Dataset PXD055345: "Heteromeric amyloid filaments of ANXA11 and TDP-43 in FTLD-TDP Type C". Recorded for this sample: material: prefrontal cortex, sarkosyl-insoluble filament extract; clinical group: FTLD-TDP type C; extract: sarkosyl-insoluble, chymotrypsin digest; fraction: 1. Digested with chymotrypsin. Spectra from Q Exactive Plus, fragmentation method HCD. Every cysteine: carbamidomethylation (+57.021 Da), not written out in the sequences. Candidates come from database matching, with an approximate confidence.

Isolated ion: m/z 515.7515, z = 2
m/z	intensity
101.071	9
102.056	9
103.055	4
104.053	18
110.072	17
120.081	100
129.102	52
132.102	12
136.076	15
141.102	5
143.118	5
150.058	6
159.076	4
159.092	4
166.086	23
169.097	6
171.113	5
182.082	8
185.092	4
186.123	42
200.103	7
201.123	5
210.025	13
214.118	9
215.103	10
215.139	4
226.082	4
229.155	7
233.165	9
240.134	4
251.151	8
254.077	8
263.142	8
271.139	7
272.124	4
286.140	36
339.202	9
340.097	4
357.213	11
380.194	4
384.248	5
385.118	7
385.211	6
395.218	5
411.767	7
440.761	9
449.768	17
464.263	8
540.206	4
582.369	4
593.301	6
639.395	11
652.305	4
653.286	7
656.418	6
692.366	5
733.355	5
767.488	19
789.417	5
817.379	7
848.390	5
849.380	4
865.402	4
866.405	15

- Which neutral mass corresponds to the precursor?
  Result 1029.488 Da; calc: (m/z − 1.00728) × 2.

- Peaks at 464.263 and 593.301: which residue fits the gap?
  Taking the difference yields 129.038, in agreement with glutamate (E), residue mass 129.043.

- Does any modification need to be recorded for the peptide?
  No, none to report.

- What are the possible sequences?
  NVLHEGTNF
Chance of being right: 95%

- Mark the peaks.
  102.056 is immonium E, 110.072 is immonium H, 120.081 is immonium F, 166.086 is y1, 186.123 is a2, 214.118 is b2, 380.194 is internal LHE, 464.263 is b4, 593.301 is b5, 733.355 is b7-H2O, 817.379 is y7, 848.390 is b8-NH3, 865.402 is b8

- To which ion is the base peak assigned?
  m/z 120.081 represents immonium F, namely the immonium ion of phenylalanine.

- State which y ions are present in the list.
  y1 and y7.